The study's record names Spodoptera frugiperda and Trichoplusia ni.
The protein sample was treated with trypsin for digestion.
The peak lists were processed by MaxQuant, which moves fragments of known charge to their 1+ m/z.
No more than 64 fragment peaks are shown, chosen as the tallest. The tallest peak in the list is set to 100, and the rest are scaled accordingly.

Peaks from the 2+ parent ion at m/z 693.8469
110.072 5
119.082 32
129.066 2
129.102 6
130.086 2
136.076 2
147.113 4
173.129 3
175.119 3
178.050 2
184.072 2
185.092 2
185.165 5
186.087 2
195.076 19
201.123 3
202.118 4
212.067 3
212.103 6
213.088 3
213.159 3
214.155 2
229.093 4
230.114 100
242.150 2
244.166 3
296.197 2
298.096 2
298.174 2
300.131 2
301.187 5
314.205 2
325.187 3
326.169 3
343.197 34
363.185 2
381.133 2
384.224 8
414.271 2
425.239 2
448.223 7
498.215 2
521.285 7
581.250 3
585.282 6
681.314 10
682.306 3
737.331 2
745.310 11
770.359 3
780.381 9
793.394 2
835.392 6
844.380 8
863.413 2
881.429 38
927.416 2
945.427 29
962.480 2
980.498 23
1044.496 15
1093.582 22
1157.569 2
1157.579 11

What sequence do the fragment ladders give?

The neutral mass of the precursor (m/z 693.8469, 2+) is 1385.679 Da.

y ladder, read from the C-terminal end, beginning with water plus a proton (19.018):
y1 147.113: +128.095 = K
y2 244.166: +97.053 = P
y3 301.187: +57.021 = G
y4 448.223: +147.036 = M(+15.99)
y5 585.282: +137.059 = H
y6 745.310: +160.028 = C(+57.02)
y7 844.380: +99.070 = V
y8 945.427: +101.047 = T
y9 1044.496: +99.069 = V
y10 1157.579: +113.083 = L/I
Last y ion to MH+: 229.11 = tentatively Q + T, order unknown

Reading from the N-terminal end, the b series starts at a proton (1.007):
b2 230.114: +229.107 = tentatively Q + T, order unknown
b3 343.197: +113.083 = L/I

Partial sequence: <gap 229.107>LVTVC(cam)HM(ox)GPK. L stands for leucine or isoleucine, which have the same mass.

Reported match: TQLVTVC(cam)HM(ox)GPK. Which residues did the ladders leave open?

- TQ: calculated 229.106, observed 229.107
Whole peptide: calculated 1385.680 Da, measured 1385.679.

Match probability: 99%
Annotation: 110.072 -> H immonium, 129.102 -> y1-18, 130.086 -> y1-17, 147.113 -> y1, 173.129 -> internal VT-28, 185.165 -> internal LV-28, 201.123 -> internal VT, 202.118 -> a2, 212.103 -> b2-18, 213.088 -> b2-17, 213.159 -> internal LV, 214.155 -> internal QL-28, 230.114 -> b2, 242.150 -> internal QL, 244.166 -> y2, 296.197 -> internal LVT-18, 298.096 -> internal C(cam)H, 301.187 -> y3, 314.205 -> internal LVT, 325.187 -> b3-18, 326.169 -> b3-17, 343.197 -> b3, 384.224 -> y4-64, 425.239 -> b4-17, 448.223 -> y4, 498.215 -> internal TVC(cam)H, 521.285 -> y5-64, 585.282 -> y5, 681.314 -> y6-64, 745.310 -> y6, 780.381 -> y7-64, 844.380 -> y7, 881.429 -> y8-64, 927.416 -> y8-18, 945.427 -> y8, 980.498 -> y9-64, 1044.496 -> y9, 1093.582 -> y10-64, 1157.579 -> y10